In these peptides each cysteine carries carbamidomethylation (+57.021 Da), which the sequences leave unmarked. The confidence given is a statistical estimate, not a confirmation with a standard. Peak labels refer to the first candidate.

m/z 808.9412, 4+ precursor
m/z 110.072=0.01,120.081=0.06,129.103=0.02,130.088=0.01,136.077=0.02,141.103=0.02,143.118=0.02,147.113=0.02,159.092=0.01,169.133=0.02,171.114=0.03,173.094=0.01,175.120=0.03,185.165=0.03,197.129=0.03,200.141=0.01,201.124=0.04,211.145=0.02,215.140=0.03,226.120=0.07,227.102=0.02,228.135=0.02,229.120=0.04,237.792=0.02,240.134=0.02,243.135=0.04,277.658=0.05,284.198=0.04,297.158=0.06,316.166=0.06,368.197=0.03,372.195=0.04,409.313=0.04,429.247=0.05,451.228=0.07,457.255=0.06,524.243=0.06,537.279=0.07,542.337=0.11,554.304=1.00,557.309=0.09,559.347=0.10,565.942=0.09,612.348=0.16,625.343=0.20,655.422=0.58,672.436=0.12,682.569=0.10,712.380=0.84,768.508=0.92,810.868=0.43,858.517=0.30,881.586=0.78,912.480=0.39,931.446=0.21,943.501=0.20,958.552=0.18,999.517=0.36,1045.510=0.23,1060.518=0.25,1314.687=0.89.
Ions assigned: imm. F (120.081), internal AT (173.094), y1 (175.120), internal SL (201.124), b2 (211.145), internal PQ (226.120), internal APA (240.134), y5(2+) (277.658), internal PQA (297.158), internal PAF (316.166), internal PQAA (368.197), b4 (429.247), y4 (457.255), y5-17 (537.279), b5 (542.337), y5 (554.304), y6 (625.343), b6 (655.422), y7 (712.380), b7 (768.508), b8 (881.586), y9 (912.480), y10 (999.517), y13 (1314.687)
Plausible peptides: {"LPAFLLLLPQAATSPAENAPAFSSLSAPPANR": "90%"}
Mods: none | Calculated monoisotopic mass: 3231.7292 Da | Share of listed intensity explained: 68% | Cleavages seen: 14 of 31 | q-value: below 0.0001

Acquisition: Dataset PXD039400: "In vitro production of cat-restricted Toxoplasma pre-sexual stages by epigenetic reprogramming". Species in the dataset: Homo sapiens and Toxoplasma gondii RH. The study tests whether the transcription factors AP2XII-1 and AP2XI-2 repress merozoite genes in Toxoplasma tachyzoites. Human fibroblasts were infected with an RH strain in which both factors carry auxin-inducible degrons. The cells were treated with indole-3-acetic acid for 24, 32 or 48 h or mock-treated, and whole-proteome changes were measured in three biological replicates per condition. Recorded for this sample: strain: RH AP2XII-1 mAID / AP2XI-2 mAID; material: infected human foreskin fibroblast cells; genotype: AP2XII-1 and AP2XI-2 conditional double knockdown (auxin-inducible degron); treatment: indole-3-acetic acid (AP2 depletion); time: 48 h; medium: DMEM with 10% fetal bovine serum. Protein cleavage by trypsin. Source instrument: Q Exactive HF.